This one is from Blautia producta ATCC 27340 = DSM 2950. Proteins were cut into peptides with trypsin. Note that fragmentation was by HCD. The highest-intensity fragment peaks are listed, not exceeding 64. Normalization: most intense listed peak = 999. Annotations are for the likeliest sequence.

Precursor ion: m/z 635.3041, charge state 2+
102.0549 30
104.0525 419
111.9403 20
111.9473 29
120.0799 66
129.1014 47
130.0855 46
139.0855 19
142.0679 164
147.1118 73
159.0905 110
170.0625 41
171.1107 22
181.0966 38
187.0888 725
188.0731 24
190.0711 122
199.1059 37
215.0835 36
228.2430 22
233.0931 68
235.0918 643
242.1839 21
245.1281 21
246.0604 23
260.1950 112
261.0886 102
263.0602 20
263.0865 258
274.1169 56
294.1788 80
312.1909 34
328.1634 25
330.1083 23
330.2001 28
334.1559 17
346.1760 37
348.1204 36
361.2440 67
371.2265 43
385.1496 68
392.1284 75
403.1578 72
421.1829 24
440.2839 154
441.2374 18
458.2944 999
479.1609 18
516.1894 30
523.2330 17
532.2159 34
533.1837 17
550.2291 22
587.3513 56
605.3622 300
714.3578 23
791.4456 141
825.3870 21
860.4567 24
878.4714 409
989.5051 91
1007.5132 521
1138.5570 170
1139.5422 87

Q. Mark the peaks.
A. 147.11 is y1 +K, 260.20 is y2 +L, 361.24 is y3 +T, 458.29 is y4 +P, 605.36 is y5 +F, 791.45 is y6 +W, 878.47 is y7 +S, 1007.51 is y8 +E, 1138.56 is y9 +M, 263.09 is b2 +MM, 392.13 is b3 +E, 479.16 is b4 +S, 129.10 is y1-H2O, 130.09 is y1-NH3, 242.18 is y2-H2O, 440.28 is y4-H2O, 587.35 is y5-H2O, 294.18 is y5-H2O++, 860.46 is y7-H2O, 989.51 is y8-H2O, 235.09 is a2, 171.11 is int PT-CO, 181.10 is int PT-H2O, 199.11 is int PT, 233.09 is int ME-CO, 245.13 is int FP, 261.09 is int ME, 274.12 is int SW, 312.19 is int PTL, 328.16 is int FPT-H2O, 330.11 is int MES-H2O, 334.16 is int WF, 346.18 is int FPT, 348.12 is int MES, 385.15 is int ESW-H2O, 403.16 is int ESW, 421.18 is int SWF, 550.23 is int ESWF, 102.05 is imm. E, 104.05 is imm. M, 120.08 is imm. F, 159.09 is imm. W

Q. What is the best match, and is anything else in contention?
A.
#1 MMESWFPTLK	99%

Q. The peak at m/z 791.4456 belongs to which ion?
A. The m/z 791.4456 peak is y6, meaning the last 6 residues (WFPTLK), charge 1+.

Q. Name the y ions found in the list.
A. y1, y2, y3, y4, y5, y6, y7, y8 and y9.

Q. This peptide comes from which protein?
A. Transcriptional regulator (GXM18_19640, A0ABX6JGN4), residues 76 to 85.

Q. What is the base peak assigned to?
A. The ion observed at m/z 458.2944 is y4. It represents the last 4 residues (PTLK), charge 1+.